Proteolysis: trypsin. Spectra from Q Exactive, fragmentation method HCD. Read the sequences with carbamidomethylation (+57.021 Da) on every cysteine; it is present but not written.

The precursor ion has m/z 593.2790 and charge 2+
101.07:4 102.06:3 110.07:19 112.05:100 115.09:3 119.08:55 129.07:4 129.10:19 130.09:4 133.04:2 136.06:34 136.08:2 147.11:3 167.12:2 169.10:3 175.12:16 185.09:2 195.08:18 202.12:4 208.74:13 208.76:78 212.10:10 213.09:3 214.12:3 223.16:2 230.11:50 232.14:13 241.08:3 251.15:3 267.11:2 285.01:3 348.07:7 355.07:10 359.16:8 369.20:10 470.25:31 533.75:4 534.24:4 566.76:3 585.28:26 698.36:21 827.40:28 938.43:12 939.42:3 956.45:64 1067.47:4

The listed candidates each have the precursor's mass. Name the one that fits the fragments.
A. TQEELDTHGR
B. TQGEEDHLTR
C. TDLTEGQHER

A. Looking at matched b and y ions, we get 10 for A, 3 for B and 1 for C.

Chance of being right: 99%
Annotated peaks:
m/z 101.07: imm. Q
m/z 102.06: imm. E
m/z 110.07: imm. H
m/z 175.12: y_1
m/z 202.12: a_2
m/z 212.10: b_2-H2O
m/z 213.09: b_2-NH3
m/z 230.11: b_2
m/z 232.14: y_2
m/z 359.16: b_3
m/z 369.20: y_3
m/z 470.25: y_4
m/z 533.75: y_9-H2O²⁺
m/z 534.24: y_9-NH3²⁺
m/z 585.28: y_5
m/z 698.36: y_6
m/z 827.40: y_7
m/z 938.43: y_8-H2O
m/z 939.42: y_8-NH3
m/z 956.45: y_8
m/z 1067.47: y_9-NH3